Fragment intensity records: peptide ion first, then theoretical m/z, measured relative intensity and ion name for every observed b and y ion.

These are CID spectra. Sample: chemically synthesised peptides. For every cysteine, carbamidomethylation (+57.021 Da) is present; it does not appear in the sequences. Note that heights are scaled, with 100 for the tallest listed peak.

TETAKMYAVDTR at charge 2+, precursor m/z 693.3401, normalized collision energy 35
(231.098 9.83) "b2",(276.167 95.95) "y2",(332.145 6.51) "b3",(362.685 1.31) "y6^2",
(391.194 5.26) "y3",(403.182 5.70) "b4",(448.713 1.32) "b8^2",(490.262 12.26) "y4",
(492.253 5.25) "y8^2",(498.247 4.63) "b9^2",(527.771 13.27) "y9^2",(531.277 9.04) "b5",
(561.299 32.86) "y5",(578.295 36.11) "y10^2",(606.284 15.69) "b11^2",(642.816 7.96) "y11^2",
(662.318 73.44) "b6",(724.362 35.40) "y6",(825.381 11.52) "b7",(855.403 74.37) "y7",
(896.418 15.66) "b8",(983.498 22.64) "y8",(995.487 10.80) "b9",(1054.535 9.46) "y9",
(1110.514 100.00) "b10",(1155.583 14.00) "y10",(1211.561 7.31) "b11"

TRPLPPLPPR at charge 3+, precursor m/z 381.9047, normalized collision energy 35
(175.119 1.59) "y1",(185.116 16.10) "y3^2",(234.650 1.04) "b4^2",(258.156 1.37) "b2",
(272.172 5.59) "y2",(283.176 99.66) "b5^2",(290.184 7.17) "y5^2",(331.703 88.23) "b6^2",
(338.711 32.45) "y6^2",(355.209 2.64) "b3",(369.224 100.00) "y3",(388.245 31.45) "b7^2",
(436.771 29.49) "b8^2",(468.293 33.76) "b4",(482.309 9.01) "y4",(485.298 1.89) "b9^2",
(521.830 8.50) "y9^2",(565.346 13.88) "b5",(579.361 43.80) "y5",(662.398 0.36) "b6",
(676.414 0.67) "y6",(775.482 3.11) "b7",(789.498 0.09) "y7",(886.551 0.13) "y8"

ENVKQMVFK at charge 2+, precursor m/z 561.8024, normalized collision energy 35
(236.132 0.41) "b4^2",(244.093 24.44) "b2",(294.181 73.58) "y2",(300.161 0.57) "b5^2",
(343.161 11.10) "b3",(365.681 1.23) "b6^2",(390.725 25.37) "y6^2",(393.250 22.92) "y3",
(415.215 2.18) "b7^2",(440.260 24.78) "y7^2",(471.256 6.41) "b4",(488.750 16.63) "b8^2",
(497.281 74.22) "y8^2",(524.290 50.83) "y4",(599.315 6.54) "b5",(652.349 92.92) "y5",
(730.355 10.72) "b6",(780.444 100.00) "y6",(829.424 34.35) "b7",(879.512 42.02) "y7",
(976.492 35.16) "b8",(993.555 2.75) "y8"

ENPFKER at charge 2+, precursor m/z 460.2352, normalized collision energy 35
(175.119 11.25) "y1",(244.093 14.87) "b2",(290.166 1.10) "y4^2",(304.162 18.05) "y2",
(308.658 0.32) "b5^2",(338.692 89.65) "y5^2",(341.146 0.58) "b3",(373.179 3.16) "b6^2",
(395.714 54.54) "y6^2",(432.257 15.88) "y3",(488.214 1.03) "b4",(579.325 10.83) "y4",
(616.309 1.20) "b5",(676.378 100.00) "y5",(745.352 4.95) "b6",(790.421 0.63) "y6"

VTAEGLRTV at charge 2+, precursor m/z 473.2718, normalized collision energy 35
(201.123 36.21) "b2",(219.134 10.66) "y2",(244.663 0.12) "y4^2",(272.160 1.24) "b3",
(273.174 0.09) "y5^2",(337.695 0.40) "y6^2",(364.208 3.74) "b7^2",(373.214 22.30) "y7^2",
(375.235 27.98) "y3",(401.203 26.05) "b4",(414.732 23.45) "b8^2",(423.738 11.16) "y8^2",
(458.225 4.84) "b5",(488.319 10.70) "y4",(545.341 59.13) "y5",(571.309 10.58) "b6",
(674.383 31.20) "y6",(727.410 21.35) "b7",(745.420 100.00) "y7",(828.457 7.31) "b8",
(846.468 10.11) "y8"

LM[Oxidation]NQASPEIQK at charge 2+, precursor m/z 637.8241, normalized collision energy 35
(261.127 20.37) "b2",(275.171 10.71) "y2",(351.195 0.07) "y6^2",(375.170 6.70) "b3",
(386.714 0.11) "y7^2",(388.255 11.15) "y3",(503.228 28.15) "b4",(507.764 4.46) "y9^2",
(517.298 2.25) "y4",(574.265 34.89) "b5",(581.282 21.04) "y10^2",(614.351 98.29) "y5",
(661.297 25.15) "b6",(701.383 87.21) "y6",(758.350 0.78) "b7",(772.420 77.00) "y7",
(887.393 7.28) "b8",(900.479 12.23) "y8",(1000.477 17.79) "b9",(1014.521 100.00) "y9",
(1128.535 15.52) "b10",(1161.557 0.19) "y10"

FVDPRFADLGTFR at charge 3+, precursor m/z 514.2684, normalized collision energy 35
(175.119 6.59) "y1",(212.121 0.48) "y3^2",(247.144 11.34) "b2",(297.174 1.14) "y5^2",
(308.166 0.77) "b5^2",(322.187 1.49) "y2",(362.171 16.97) "b3",(390.206 0.75) "y7^2",
(417.219 2.92) "b7^2",(423.235 4.20) "y3",(459.224 1.64) "b4",(480.257 11.68) "y4",
(531.274 5.65) "b9^2",(559.785 1.03) "b10^2",(590.317 100.00) "y10^2",(593.341 4.31) "y5",
(610.309 1.81) "b11^2",(615.325 0.76) "b5",(647.831 71.92) "y11^2",(683.843 2.73) "b12^2",
(697.365 10.13) "y12^2",(708.367 1.76) "y6",(762.393 0.20) "b6",(779.405 0.41) "y7",
(833.430 0.60) "b7",(926.473 0.08) "y8",(948.457 1.01) "b8"

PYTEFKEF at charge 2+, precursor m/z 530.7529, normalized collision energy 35
(166.086 18.68) "y1",(261.123 27.08) "b2",(285.650 5.99) "y4^2",(295.129 50.39) "y2",
(350.171 3.79) "y5^2",(362.171 15.83) "b3",(383.692 14.86) "b6^2",(423.224 7.90) "y3",
(448.213 78.42) "b7^2",(491.214 15.95) "b4",(570.292 32.18) "y4",(638.282 15.26) "b5",
(699.335 16.48) "y5",(766.377 23.58) "b6",(800.383 100.00) "y6",(895.420 17.46) "b7",
(963.446 14.88) "y7"